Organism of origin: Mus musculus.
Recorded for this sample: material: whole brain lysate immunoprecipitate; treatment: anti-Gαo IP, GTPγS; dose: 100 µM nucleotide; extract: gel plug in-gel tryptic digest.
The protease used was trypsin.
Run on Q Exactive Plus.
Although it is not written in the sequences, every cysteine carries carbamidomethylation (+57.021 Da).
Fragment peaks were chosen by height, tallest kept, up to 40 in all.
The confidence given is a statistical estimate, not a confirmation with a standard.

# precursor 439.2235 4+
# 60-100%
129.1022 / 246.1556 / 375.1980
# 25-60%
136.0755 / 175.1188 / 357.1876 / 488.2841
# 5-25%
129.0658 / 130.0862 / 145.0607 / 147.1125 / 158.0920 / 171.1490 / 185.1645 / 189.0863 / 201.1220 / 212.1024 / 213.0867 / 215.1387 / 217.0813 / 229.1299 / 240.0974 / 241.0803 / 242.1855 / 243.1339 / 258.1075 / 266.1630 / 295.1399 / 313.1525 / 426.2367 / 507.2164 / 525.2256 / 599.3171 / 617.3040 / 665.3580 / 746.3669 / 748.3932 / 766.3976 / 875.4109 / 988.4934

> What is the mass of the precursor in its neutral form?
From (m/z − 1.00728) × 4 we get 1752.865 Da.

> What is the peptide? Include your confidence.
#1 GSEQVHKLEEELEAR, secure, 99%

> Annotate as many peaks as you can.
145.06 (b2); 158.09 (y1-NH3); 175.12 (y1); 189.09 (internal SE-CO); 215.14 (internal LE-CO); 217.08 (internal SE); 229.13 (y2-NH3); 240.10 (internal EQ-H2O); 242.19 (internal KL); 243.13 (internal LE); 246.16 (y2); 258.11 (internal EQ); 266.16 (internal HK); 357.19 (y3-H2O); 375.20 (y3); 488.28 (y4); 599.32 (y5-H2O); 746.37 (y6); 875.41 (y7); 988.49 (y8)

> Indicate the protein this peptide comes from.
Myosin phosphatase Rho-interacting protein (Q8C8T6), residues 920 to 934; number of other genes with the same peptide: 1.

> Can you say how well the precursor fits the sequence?
The deviation from the calculated m/z of 439.2233 is +0.4 ppm.

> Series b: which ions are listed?
b2.

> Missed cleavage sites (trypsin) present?
1, C-terminal to K7.